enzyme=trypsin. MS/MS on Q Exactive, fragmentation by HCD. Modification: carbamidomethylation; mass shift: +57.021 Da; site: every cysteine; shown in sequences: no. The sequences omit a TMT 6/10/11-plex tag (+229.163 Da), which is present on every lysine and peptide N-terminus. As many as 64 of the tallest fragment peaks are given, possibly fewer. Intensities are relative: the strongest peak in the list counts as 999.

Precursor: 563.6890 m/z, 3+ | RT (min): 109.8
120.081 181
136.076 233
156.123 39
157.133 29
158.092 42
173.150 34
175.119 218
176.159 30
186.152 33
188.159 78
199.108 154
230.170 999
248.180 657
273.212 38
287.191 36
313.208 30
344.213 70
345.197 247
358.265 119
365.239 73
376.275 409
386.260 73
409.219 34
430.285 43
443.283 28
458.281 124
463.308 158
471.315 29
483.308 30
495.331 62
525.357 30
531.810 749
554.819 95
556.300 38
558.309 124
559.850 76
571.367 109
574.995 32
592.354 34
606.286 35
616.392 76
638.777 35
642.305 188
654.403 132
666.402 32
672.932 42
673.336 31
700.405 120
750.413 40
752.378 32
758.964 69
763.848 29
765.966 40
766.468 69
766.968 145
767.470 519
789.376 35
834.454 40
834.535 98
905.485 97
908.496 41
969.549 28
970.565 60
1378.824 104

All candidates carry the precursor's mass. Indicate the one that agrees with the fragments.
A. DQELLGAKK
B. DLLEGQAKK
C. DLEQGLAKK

It is B, DLLEGQAKK.

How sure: 98%
Labelled peaks:
230.170	intact tag
376.275	y1
345.197	b1
458.281	b2
700.405	b4
358.265	y1-H2O
571.367	b3
616.392	y7²⁺
559.850	y6²⁺
495.331	y5²⁺
430.285	a2
672.932	y8²⁺